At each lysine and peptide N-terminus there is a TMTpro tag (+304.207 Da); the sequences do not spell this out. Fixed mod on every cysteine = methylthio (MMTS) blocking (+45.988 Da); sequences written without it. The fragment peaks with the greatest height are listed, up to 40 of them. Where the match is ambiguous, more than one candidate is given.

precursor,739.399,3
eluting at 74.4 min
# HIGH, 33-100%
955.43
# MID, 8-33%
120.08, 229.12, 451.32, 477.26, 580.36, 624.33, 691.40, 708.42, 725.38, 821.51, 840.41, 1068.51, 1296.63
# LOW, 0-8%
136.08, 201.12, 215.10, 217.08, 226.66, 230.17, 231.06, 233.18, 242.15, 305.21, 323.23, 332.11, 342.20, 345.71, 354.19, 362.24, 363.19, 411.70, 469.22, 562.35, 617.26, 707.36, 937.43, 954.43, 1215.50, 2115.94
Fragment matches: 451.32 = y1 +K, 580.36 = y2 +E, 708.42 = y3 +Q, 821.51 = y4 +I, 362.24 = b1 +G, 477.26 = b2 +D, 624.33 = b3 +F, 725.38 = b4 +T, 840.41 = b5 +D, 955.43 = b6 +D, 1068.51 = b7 +I, 1296.63 = b9 +ID, 562.35 = y2-H2O, 691.40 = y3-NH3, 345.71 = y3-H2O^2+, 707.36 = b4-H2O, 937.43 = b6-H2O, 201.12 = internal DI-CO, 215.10 = internal DV, 217.08 = internal TD, 229.12 = internal DI, 231.06 = internal DD, 242.15 = internal IQ, 332.11 = internal TDD, 342.20 = internal DII, 120.08 = immonium F, 305.21 = cleaved tag
Proposed sequence: GDFTDDIIDVIQEK, 0.99
Formula: C86[13C]14H160N18[15N]4O33; Share of listed intensity explained: 85%; Backbone bonds with an ion: 12 of 13; Termini: one end was not made by the enzyme

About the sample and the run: organism=Homo sapiens. LNCaP nuclear lysates treated with RNA ligands; SPROX, TPP or triple helix pulldown; iFASP digestion, TMT 16-plex labelling, offline C18 cleanup; LC-MS/MS on Orbitrap Exploris 480. Sample details: strain: LNCaP; material: nuclear lysate. Peptides were generated by digestion with trypsin. MS/MS on Orbitrap Exploris 480, fragmentation by HCD.